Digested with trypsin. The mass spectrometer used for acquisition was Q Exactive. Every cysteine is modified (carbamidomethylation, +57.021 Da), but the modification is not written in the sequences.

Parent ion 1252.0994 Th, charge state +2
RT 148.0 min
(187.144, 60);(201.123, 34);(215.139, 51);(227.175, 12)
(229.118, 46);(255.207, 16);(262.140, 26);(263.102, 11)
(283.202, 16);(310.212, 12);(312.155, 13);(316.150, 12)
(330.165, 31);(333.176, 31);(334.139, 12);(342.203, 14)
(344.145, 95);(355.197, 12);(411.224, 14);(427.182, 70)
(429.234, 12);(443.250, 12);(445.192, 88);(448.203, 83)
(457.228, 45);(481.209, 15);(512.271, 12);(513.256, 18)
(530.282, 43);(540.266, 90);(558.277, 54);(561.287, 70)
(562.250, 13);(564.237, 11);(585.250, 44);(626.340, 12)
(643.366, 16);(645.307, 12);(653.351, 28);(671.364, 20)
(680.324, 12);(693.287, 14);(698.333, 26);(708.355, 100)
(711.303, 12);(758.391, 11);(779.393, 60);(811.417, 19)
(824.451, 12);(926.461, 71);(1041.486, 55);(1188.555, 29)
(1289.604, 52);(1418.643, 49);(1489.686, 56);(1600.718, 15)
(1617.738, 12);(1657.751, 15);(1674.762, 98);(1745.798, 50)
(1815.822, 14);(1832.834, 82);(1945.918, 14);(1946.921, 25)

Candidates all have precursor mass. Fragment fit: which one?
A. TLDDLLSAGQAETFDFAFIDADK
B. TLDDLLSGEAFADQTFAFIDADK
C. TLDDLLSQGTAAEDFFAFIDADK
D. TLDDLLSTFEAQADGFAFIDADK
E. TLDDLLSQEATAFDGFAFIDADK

The answer is TLDDLLSAGQAETFDFAFIDADK, option A.

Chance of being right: 0.99
Annotation:
- y_2+, 262.140
- y_3+, 333.176
- y_4+, 448.203
- y_5+, 561.287
- y_6+, 708.355
- y_7+, 779.393
- y_8+, 926.461
- y_9+, 1041.486
- y_10+, 1188.555
- y_11+, 1289.604
- y_11++, 645.307
- y_12+, 1418.643
- y_13+, 1489.686
- y_14+, 1617.738
- y_15+, 1674.762
- y_16+, 1745.798
- y_17+, 1832.834
- y_18+, 1945.918
- b_2+, 215.139
- b_3+, 330.165
- b_4+, 445.192
- b_5+, 558.277
- b_6+, 671.364
- b_7+, 758.391
- y_3-NH3+, 316.150
- y_14-NH3+, 1600.718
- b_3-H2O+, 312.155
- b_4-H2O+, 427.182
- b_5-H2O+, 540.266
- b_6-H2O+, 653.351
- b_8-H2O+, 811.417
- a_2+, 187.144
- a_5+, 530.282
- a_6+, 643.366
- int(LS), 201.123
- int(LL), 227.175
- int(LD), 229.118
- int(FD), 263.102
- int(DFA), 334.139
- int(DLL), 342.203
- int(LDD), 344.145
- int(DLLS), 429.234
- int(LDDL), 457.228
- int(FDFA), 481.209
- y_18+ isotope, 1946.921